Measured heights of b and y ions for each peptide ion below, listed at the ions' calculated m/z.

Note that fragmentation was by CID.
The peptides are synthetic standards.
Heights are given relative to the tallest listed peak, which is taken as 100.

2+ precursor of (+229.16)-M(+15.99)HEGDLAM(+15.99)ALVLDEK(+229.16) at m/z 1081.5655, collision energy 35
376.276 = 50 [y1]; 377.206 = 21 [b1]; 500.242 = 7 [b7^2+]; 505.318 = 93 [y2]; 514.265 = 7 [b2]; 620.345 = 36 [y3]
643.307 = 21 [b3]; 700.329 = 14 [b4]; 731.905 = 14 [y11^2+]; 733.429 = 43 [y4]; 815.356 = 93 [b5]; 829.410 = 7 [b13^2+]
832.498 = 29 [y5]; 893.931 = 29 [b14^2+]; 928.440 = 21 [b6]; 945.582 = 29 [y6]; 999.477 = 29 [b7]; 1016.619 = 93 [y7]
1146.512 = 7 [b8]; 1163.654 = 14 [y8]; 1217.549 = 14 [b9]; 1234.691 = 29 [y9]; 1330.633 = 21 [b10]; 1347.776 = 100 [y10]
1429.702 = 14 [b11]; 1519.824 = 43 [y12]; 1542.786 = 21 [b12]; 1648.866 = 7 [y13]; 1657.813 = 57 [b13]; 1785.925 = 7 [y14]
1786.855 = 14 [b14]

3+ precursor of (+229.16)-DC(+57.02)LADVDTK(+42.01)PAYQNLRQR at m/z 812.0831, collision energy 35
286.685 = 1 [y4^2+]; 303.178 = 1 [y2]; 345.197 = 4 [b1]; 489.267 = 4 [y7^2+]; 505.228 = 4 [b2]; 572.363 = 1 [y4]
573.312 = 10 [y9^2+]; 618.312 = 4 [b3]; 658.365 = 4 [y10^2+]; 686.406 = 5 [y5]; 689.349 = 5 [b4]; 693.842 = 1 [b10^2+]
708.889 = 100 [y11^2+]; 729.361 = 2 [b11^2+]; 766.402 = 5 [y12^2+]; 804.376 = 15 [b5]; 815.937 = 5 [y13^2+]; 873.450 = 3 [y14^2+]
903.444 = 5 [b6]; 908.969 = 3 [y15^2+]; 965.511 = 3 [y16^2+]; 977.528 = 2 [y7]; 988.485 = 2 [b15^2+]; 1018.471 = 30 [b7]
1045.526 = 13 [y17^2+]; 1048.565 = 1 [y8]; 1066.536 = 4 [b16^2+]; 1119.519 = 5 [b8]; 1130.565 = 10 [b17^2+]; 1145.617 = 5 [y9]
1289.625 = 3 [b9]; 1416.771 = 1 [y11]

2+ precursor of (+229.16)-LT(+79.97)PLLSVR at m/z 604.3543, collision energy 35
343.254 = 3 [b1]; 361.219 = 4 [y3]; 474.303 = 3 [y4]; 524.268 = 15 [b2]; 684.440 = 100 [y6]; 734.405 = 2 [b4]
847.489 = 5 [b5]

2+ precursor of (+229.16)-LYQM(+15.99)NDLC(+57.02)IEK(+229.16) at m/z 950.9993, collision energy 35
343.254 = 21 [b1]; 376.276 = 28 [y1]; 505.318 = 23 [y2]; 506.318 = 27 [b2]; 618.402 = 15 [y3]; 634.376 = 32 [b3]
778.433 = 24 [y4]; 779.876 = 7 [y10^2+]; 781.412 = 6 [b4]; 891.517 = 100 [y5]; 895.455 = 6 [b5]; 1006.544 = 12 [y6]
1010.481 = 39 [b6]; 1120.587 = 17 [y7]; 1123.566 = 9 [b7]; 1267.622 = 9 [y8]; 1283.596 = 7 [b8]; 1395.681 = 8 [y9]
1396.680 = 9 [b9]; 1525.723 = 14 [b10]; 1558.744 = 12 [y10]

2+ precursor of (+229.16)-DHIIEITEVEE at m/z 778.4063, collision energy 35
277.103 = 2 [y2]; 345.197 = 9 [b1]; 376.171 = 5 [y3]; 419.237 = 16 [b5^2+]; 475.779 = 15 [b6^2+]; 482.256 = 4 [b2]
505.214 = 2 [y4]; 526.303 = 12 [b7^2+]; 590.824 = 100 [b8^2+]; 595.340 = 12 [b3]; 606.262 = 11 [y5]; 640.358 = 77 [b9^2+]
704.880 = 94 [b10^2+]; 708.424 = 19 [b4]; 719.346 = 7 [y6]; 837.467 = 15 [b5]; 848.388 = 4 [y7]; 950.551 = 42 [b6]
961.472 = 2 [y8]; 1051.599 = 11 [b7]; 1180.641 = 16 [b8]; 1211.615 = 4 [y10]; 1279.710 = 12 [b9]

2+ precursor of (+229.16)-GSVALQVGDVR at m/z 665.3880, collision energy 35
274.187 = 57 [y2]; 287.192 = 1 [b1]; 374.224 = 4 [b2]; 429.246 = 2 [y8^2+]; 446.236 = 2 [y4]; 473.292 = 5 [b3]
544.329 = 10 [b4]; 545.304 = 4 [y5]; 657.413 = 7 [b5]; 785.472 = 15 [b6]; 786.447 = 8 [y7]; 857.484 = 6 [y8]
884.540 = 9 [b7]; 941.562 = 3 [b8]; 956.552 = 2 [y9]; 1043.584 = 1 [y10]; 1056.589 = 100 [b9]; 1155.657 = 4 [b10]

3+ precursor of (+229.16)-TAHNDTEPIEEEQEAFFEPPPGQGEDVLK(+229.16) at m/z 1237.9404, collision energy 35
376.276 = 2 [y1]; 489.360 = 2 [y2]; 586.330 = 4 [y9^2+]; 588.428 = 3 [y3]; 634.856 = 6 [y10^2+]; 683.382 = 61 [y11^2+]
703.455 = 2 [y4]; 768.384 = 2 [b5]; 798.373 = 1 [b12^2+]; 862.402 = 2 [b13^2+]; 869.431 = 1 [b6]; 889.519 = 4 [y6]
926.924 = 9 [b14^2+]; 930.491 = 1 [y15^2+]; 962.442 = 22 [b15^2+]; 998.474 = 5 [b7]; 1017.578 = 1 [y7]; 1035.976 = 22 [b16^2+]
1074.599 = 2 [y8]; 1095.527 = 4 [b8]; 1109.510 = 18 [b17^2+]; 1171.652 = 6 [y9]; 1174.032 = 100 [b18^2+]; 1188.084 = 3 [y19^2+]
1208.611 = 3 [b9]; 1222.558 = 4 [b19^2+]; 1268.705 = 6 [y10]; 1337.653 = 1 [b10]; 1348.122 = 2 [b22^2+]; 1365.758 = 56 [y11]
1412.151 = 3 [b23^2+]; 1466.696 = 1 [b11]; 1494.800 = 6 [y12]; 1505.183 = 1 [b25^2+]; 1595.739 = 1 [b12]; 1612.231 = 1 [b27^2+]
1641.869 = 5 [y13]; 1668.773 = 3 [b28^2+]; 1788.937 = 2 [y14]; 1923.877 = 1 [b15]

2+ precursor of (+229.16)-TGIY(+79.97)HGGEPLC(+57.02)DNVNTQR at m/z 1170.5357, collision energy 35
388.239 = 3 [b2]; 404.225 = 2 [y3]; 501.323 = 18 [b3]; 518.268 = 7 [y4]; 617.337 = 5 [y5]; 730.333 = 2 [y13^2+]
731.379 = 100 [y6]; 744.353 = 8 [b4]; 747.836 = 2 [b11^2+]; 798.863 = 2 [y14^2+]; 805.350 = 2 [b12^2+]; 846.406 = 9 [y7]
862.371 = 2 [b13^2+]; 881.412 = 19 [b5]; 911.905 = 3 [b14^2+]; 920.378 = 4 [y15^2+]; 938.433 = 10 [b6]; 968.927 = 4 [b15^2+]
976.920 = 2 [y16^2+]; 995.455 = 8 [b7]; 1005.430 = 6 [y17^2+]; 1006.437 = 19 [y8]; 1019.451 = 4 [b16^2+]; 1083.480 = 8 [b17^2+]
1119.521 = 5 [y9]; 1124.498 = 90 [b8]; 1216.574 = 85 [y10]; 1221.550 = 2 [b9]; 1334.634 = 12 [b10]; 1345.616 = 8 [y11]
1402.638 = 11 [y12]; 1459.659 = 29 [y13]; 1494.665 = 4 [b11]; 1596.718 = 16 [y14]; 1609.692 = 65 [b12]; 1723.735 = 3 [b13]
1822.803 = 7 [b14]; 1839.748 = 6 [y15]; 1936.846 = 3 [b15]; 1952.832 = 1 [y16]

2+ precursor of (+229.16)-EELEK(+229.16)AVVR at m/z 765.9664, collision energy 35
274.187 = 5 [y2]; 359.213 = 22 [b1]; 373.256 = 4 [y3]; 401.279 = 14 [y5^2+]; 444.293 = 8 [y4]; 465.800 = 1 [y6^2+]
488.255 = 41 [b2]; 522.342 = 26 [y7^2+]; 544.324 = 19 [b5^2+]; 579.842 = 60 [b6^2+]; 586.864 = 54 [y8^2+]; 601.339 = 26 [b3]
629.376 = 100 [b7^2+]; 678.911 = 79 [b8^2+]; 730.382 = 55 [b4]; 801.551 = 68 [y5]; 930.593 = 20 [y6]; 1043.677 = 39 [y7]
1087.640 = 12 [b5]; 1158.677 = 12 [b6]; 1172.720 = 24 [y8]; 1257.745 = 22 [b7]; 1356.814 = 44 [b8]

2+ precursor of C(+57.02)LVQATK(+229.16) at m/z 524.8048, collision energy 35
274.122 = 37 [b2]; 338.713 = 6 [y4^2+]; 373.190 = 79 [b3]; 376.276 = 80 [y1]; 388.247 = 16 [y5^2+]; 444.789 = 12 [y6^2+]
477.323 = 100 [y2]; 501.249 = 37 [b4]; 548.361 = 72 [y3]; 572.286 = 48 [b5]; 673.334 = 30 [b6]; 676.419 = 100 [y4]
775.488 = 49 [y5]

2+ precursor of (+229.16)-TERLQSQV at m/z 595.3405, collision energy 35
246.145 = 2 [y2]; 331.218 = 6 [b1]; 333.177 = 3 [y3]; 365.226 = 2 [b4^2+]; 365.714 = 1 [y6^2+]; 429.256 = 16 [b5^2+]
430.235 = 3 [y7^2+]; 460.260 = 18 [b2]; 461.235 = 6 [y4]; 472.772 = 13 [b6^2+]; 536.801 = 100 [b7^2+]; 574.320 = 21 [y5]
616.362 = 6 [b3]; 729.446 = 5 [b4]; 730.421 = 20 [y6]; 857.504 = 8 [b5]; 859.463 = 9 [y7]; 944.536 = 4 [b6]
1072.595 = 1 [b7]